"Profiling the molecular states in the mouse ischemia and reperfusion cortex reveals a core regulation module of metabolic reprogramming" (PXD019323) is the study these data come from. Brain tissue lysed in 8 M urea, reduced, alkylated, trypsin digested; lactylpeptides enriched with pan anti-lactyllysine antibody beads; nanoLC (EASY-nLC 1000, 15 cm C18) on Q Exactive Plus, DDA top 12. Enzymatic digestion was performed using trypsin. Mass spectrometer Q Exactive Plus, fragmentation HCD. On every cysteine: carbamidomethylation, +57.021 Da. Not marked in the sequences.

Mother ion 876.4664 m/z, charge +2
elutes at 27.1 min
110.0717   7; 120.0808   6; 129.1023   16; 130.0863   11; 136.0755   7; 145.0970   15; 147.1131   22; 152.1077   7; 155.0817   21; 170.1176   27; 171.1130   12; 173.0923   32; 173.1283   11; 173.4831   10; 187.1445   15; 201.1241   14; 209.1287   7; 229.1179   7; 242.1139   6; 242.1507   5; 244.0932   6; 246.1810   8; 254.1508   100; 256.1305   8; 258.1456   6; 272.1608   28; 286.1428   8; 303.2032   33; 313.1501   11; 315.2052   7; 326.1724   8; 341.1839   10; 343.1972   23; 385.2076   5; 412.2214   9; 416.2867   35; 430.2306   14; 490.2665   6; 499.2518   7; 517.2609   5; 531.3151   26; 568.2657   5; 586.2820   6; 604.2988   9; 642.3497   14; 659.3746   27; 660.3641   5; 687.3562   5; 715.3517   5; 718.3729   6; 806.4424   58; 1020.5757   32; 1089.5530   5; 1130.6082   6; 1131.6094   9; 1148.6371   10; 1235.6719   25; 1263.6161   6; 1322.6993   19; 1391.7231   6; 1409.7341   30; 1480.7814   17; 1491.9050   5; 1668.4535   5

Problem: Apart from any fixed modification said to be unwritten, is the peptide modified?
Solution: Yes, report hydroxyisobutyrylation on K9.

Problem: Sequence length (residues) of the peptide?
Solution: Length: 16 residues.

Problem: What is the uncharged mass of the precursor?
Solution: Taking the proton mass 1.00728 off the m/z and then multiplying by 2 gives 1750.918 Da.

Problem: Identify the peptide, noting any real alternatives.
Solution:
1. ATVASSSQK(hib)FQDLGVK (fairly confident)

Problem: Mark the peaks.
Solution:
ion	m/z
imm. F	120.0808
y1-H2O	129.1023
y1-NH3	130.0863
a2	145.0970
y1	147.1131
b2-H2O	155.0817
int(VA)	171.1130
b2	173.0923
int(TV-CO)	173.1283
int(TV)	201.1241
int(DL)	229.1179
int(QD)	244.0932
y2	246.1810
b3-H2O	254.1508
int(VAS)	258.1456
b3	272.1608
int(DLG)	286.1428
y3	303.2032
a4	315.2052
b4	343.1972
int(DLGV)	385.2076
b5-H2O	412.2214
y4	416.2867
b5	430.2306
int(QK(hib)F)	490.2665
b6-H2O	499.2518
b6	517.2609
y5	531.3151
b7-H2O	586.2820
b7	604.2988
y6-NH3	642.3497
y6	659.3746
y7	806.4424
y8	1020.5757
y9-NH3	1131.6094
y9	1148.6371
y10	1235.6719
y11	1322.6993
y12-H2O	1391.7231
y12	1409.7341

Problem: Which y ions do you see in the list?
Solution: y1, y2, y3, y4, y5, y6, y7, y8, y9, y10, y11 and y12.